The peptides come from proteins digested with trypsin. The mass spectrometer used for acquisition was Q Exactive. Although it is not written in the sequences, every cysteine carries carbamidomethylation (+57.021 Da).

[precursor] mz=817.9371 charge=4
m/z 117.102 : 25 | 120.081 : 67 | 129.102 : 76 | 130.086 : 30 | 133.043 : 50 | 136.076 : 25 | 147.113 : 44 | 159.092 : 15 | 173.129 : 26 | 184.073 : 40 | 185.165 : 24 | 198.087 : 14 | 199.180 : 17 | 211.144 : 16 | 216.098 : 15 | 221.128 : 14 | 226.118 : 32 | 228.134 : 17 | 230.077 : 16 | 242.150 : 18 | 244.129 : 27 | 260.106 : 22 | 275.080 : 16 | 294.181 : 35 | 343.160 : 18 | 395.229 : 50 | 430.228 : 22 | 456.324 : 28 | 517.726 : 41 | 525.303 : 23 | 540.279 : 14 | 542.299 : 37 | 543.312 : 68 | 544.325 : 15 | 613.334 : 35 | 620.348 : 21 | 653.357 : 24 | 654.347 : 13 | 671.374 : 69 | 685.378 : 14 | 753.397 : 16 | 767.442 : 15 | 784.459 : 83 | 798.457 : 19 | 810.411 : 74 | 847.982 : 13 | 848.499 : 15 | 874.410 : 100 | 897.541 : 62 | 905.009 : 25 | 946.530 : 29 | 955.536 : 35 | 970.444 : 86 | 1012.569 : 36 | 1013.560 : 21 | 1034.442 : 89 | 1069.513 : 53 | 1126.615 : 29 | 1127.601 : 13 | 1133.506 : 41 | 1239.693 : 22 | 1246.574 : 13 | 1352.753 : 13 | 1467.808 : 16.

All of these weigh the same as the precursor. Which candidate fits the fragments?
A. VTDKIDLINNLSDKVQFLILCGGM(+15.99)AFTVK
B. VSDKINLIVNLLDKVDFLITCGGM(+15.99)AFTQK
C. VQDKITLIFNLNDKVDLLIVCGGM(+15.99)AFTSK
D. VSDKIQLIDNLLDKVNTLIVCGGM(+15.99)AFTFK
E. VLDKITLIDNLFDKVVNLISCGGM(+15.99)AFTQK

D (VSDKIQLIDNLLDKVNTLIVCGGM(+15.99)AFTFK). Matched b and y ion counts: 5 for A, 3 for B, 5 for C, 24 for D and 1 for E.

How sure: 99%
Matched peaks: y1 +K at 147.113 | y2 +F at 294.181 | y3 +T at 395.229 | y4 +F at 542.299 | y5 +A at 613.334 | y8 +GGM(+15.99) at 874.410 | y9 +C at 1034.442 | y9^2+ at 517.726 | y10 +V at 1133.506 | y11 +I at 1246.574 | b4 at 430.228 | b5 +I at 543.312 | b6 +Q at 671.374 | b7 +L at 784.459 | b8 +I at 897.541 | b9 +D at 1012.569 | b10 +N at 1126.615 | b11 +L at 1239.693 | b11^2+ at 620.348 | b13 +LD at 1467.808 | b14^2+ +K at 798.457 | b15^2+ +V at 847.982 | b16^2+ +N at 905.009 | b17^2+ +T at 955.536 | y1-18 at 129.102 | y1-17 at 130.086 | y7-64 at 753.397 | y8-64 at 810.411 | y9-64 at 970.444 | y10-64 at 1069.513 | b5-18 at 525.303 | b6-18 at 653.357 | b6-17 at 654.347 | b7-17 at 767.442 | b17-18^2+ at 946.530 | internal-NT-18 at 198.087 | internal-NT at 216.098 | internal-NL at 228.134 | internal-DN at 230.077 | internal-IQ at 242.150 | internal-DK at 244.129 | internal-VC at 260.106 | internal-CGG at 275.080 | internal-IDN at 343.160 | imm F at 120.081 | imm C(cam) at 133.043